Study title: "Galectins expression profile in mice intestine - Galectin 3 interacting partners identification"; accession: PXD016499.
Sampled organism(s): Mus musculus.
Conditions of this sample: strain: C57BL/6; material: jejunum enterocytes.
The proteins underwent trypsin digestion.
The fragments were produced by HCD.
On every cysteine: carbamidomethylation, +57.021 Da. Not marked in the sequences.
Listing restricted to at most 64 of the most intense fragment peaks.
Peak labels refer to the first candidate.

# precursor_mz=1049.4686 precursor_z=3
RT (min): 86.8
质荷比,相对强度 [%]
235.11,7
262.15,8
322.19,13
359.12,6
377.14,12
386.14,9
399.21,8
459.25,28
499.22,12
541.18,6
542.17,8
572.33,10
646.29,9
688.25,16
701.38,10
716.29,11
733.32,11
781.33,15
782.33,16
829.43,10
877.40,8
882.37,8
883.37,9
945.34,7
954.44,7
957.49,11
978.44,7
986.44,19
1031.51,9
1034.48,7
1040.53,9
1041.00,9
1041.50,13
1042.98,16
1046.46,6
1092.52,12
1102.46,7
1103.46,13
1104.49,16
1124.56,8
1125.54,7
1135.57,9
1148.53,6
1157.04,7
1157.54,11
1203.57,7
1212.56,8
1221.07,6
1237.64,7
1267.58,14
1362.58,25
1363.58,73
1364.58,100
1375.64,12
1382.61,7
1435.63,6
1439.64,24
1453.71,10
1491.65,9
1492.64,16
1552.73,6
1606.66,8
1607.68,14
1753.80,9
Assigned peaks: y2 = 322.19 | EDN internal = 359.12 | y3 = 459.25 | b5-H2O = 541.18 | b5-NH3 = 542.17 | y4 = 572.33 | b6-H2O = 688.25 | y5 = 701.38 | y6 = 829.43 | y14(2+) = 877.40 | b8-H2O = 945.34 | y16-CH4SO(2+) = 954.44 | y7 = 957.49 | y16(2+) = 986.44 | y17-NH3(2+) = 1034.48 | y8-CH4SO = 1040.53 | y17(2+) = 1042.98 | y18(2+) = 1092.52 | y19-NH3(2+) = 1148.53 | y19(2+) = 1157.04 | y19(2+) M+1 = 1157.54 | y20-NH3(2+) = 1212.56 | y20(2+) = 1221.07 | y9 = 1267.58 | y10-H2O = 1364.58 | y11-CH4SO = 1375.64 | y10 = 1382.61 | y11 = 1439.64 | y12 = 1552.73 | y14 = 1753.80
Rank 1: EAEDNFQEVLSMSNLGDYM(ox)QQEIHFR (99%)
Mods: oxidation on M19; Formula: C134H200N36O48S2; Calculated monoisotopic mass: 3145.3757 Da; Bonds covered: 16 of 25; From protein: Interferon induced protein with tetratricopeptide repeats 1B like 2 (Ifit1bl2, Q3U687); Measured neutral mass: 3145.384 Da
Probably mixed in: DFNLDGAPYGYTPFCDSR/2 at m/z 1047.95, with y2 = 262.15 | b3 = 377.14 | b7 = 733.32 | y6 = 781.33 | y7 = 882.37 | y9 = 1102.46 | y11 = 1362.58